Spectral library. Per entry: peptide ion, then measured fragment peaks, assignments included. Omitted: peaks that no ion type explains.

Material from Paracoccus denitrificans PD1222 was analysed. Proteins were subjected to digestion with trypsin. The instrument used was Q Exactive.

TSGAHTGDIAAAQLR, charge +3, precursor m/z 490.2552
	110.072(19%) "imm. H"
	115.087(19%) "int(AA-28)"
	143.082(19%) "int(AA)"
	158.092(8%) "y1-17"
	161.092(26%) "a2"
	175.119(19%) "y1"
	189.087(14%) "b2"
	200.103(7%) "int(AQ)"
	239.113(5%) "int(HT)"
	266.125(8%) "int(GAH)"
	271.141(6%) "int(AAQ)"
	271.177(8%) "y2-17"
	288.204(11%) "y2"
	364.154(7%) "b8^2"
	387.187(9%) "int(TGDI)"
	399.235(7%) "y3-17"
	411.164(7%) "int(HTGD)"
	416.261(27%) "y3"
	454.206(10%) "b5"
	487.299(65%) "y4"
	555.251(5%) "b6"
	558.336(100%) "y5"
	567.803(5%) "y11-18^2"
	629.374(51%) "y6"
	675.345(5%) "y14-18^2"
	684.356(5%) "y14^2"
	709.286(10%) "b8-18"
	727.301(63%) "b8"
	742.458(5%) "y7"
	812.390(5%) "a9"
	822.369(7%) "b9-18"
	840.385(25%) "b9"
	911.420(10%) "b10"
	914.501(9%) "y9"
	1015.550(10%) "y10"
ID confidence: 99%

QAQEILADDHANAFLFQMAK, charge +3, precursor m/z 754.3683
	172.108(45%) "a2"
	182.092(50%) "b2-18"
	183.077(55%) "b2-17"
	200.103(71%) "b2"
	201.124(67%) "y2-17"
	218.150(24%) "y2"
	311.137(100%) "b3-17"
	349.189(38%) "y3"
	371.194(17%) "int(QEI)"
	440.178(89%) "b4-17"
	477.246(17%) "y4"
	552.261(19%) "b10-18^2"
	624.322(20%) "y5"
	748.371(47%) "p-18^3"
	810.396(21%) "b15-18^2"
	846.413(54%) "y15^2"
	884.478(18%) "y7"
	967.478(17%) "y17^2"
	1069.548(45%) "y9"
	1140.593(60%) "y10"
ID confidence: 90%

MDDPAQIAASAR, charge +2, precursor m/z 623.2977
	86.097(100%) "imm. L/I"
	101.072(33%) "imm. Q"
	104.053(93%) "imm. M"
	141.102(13%) "int(PA-28)"
	157.134(7%) "int(IA-28)"
	169.098(24%) "int(PA)"
	175.119(34%) "y1"
	185.128(9%) "int(IA)"
	213.087(9%) "int(DP)"
	219.080(10%) "a2"
	247.075(15%) "b2"
	297.156(40%) "int(PAQ)"
	333.188(12%) "y3"
	362.103(33%) "b3"
	404.225(29%) "y4"
	442.752(32%) "y9^2"
	475.263(85%) "y5"
	588.347(50%) "y6"
	716.407(57%) "y7"
	787.443(37%) "y8"
	884.500(68%) "y9"
	999.529(9%) "y10"
ID confidence: 99%